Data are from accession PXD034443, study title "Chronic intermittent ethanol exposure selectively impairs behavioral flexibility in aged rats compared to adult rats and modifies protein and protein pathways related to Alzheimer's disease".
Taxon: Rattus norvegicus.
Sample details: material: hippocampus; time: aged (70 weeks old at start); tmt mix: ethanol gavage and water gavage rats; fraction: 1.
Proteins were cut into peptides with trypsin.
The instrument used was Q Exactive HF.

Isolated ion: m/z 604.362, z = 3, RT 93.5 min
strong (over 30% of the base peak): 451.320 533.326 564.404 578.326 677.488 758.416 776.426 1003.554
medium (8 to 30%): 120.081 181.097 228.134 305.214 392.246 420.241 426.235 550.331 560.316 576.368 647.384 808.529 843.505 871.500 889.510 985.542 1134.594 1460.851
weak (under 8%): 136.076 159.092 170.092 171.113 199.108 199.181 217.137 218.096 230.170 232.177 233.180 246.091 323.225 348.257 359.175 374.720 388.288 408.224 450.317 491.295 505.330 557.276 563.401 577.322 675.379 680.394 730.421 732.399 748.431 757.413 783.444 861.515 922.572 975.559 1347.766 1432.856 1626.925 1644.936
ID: (tmtpro)-SWPTLNMLIK(tmtpro)
Assignment confidence: very high
Runners-up: none
Modified residues: a TMTpro tag on the N-terminus and a TMTpro tag on K10
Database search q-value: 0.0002
Observed mass: 1810.064 Da
Fragment matches:
ion	m/z
W immonium	159.092
int. PT-CO	171.113
int. PT-H2O	181.097
int. PT	199.108
int. NM-CO	218.096
int. LN	228.134
int. NM	246.091
tag ion	305.214
int. LNM	359.175
b1	392.246
int. PTLN	426.235
y1	451.320
a2	550.331
int. PTLNM	557.276
b2-H2O	560.316
y2	564.404
b2	578.326
a3	647.384
b3	675.379
y3	677.488
a4	748.431
b4-H2O	758.416
b4	776.426
y4	808.529
a5	861.515
b5-H2O	871.500
b5	889.510
y5	922.572
a6	975.559
b6-H2O	985.542
b6	1003.554
b7	1134.594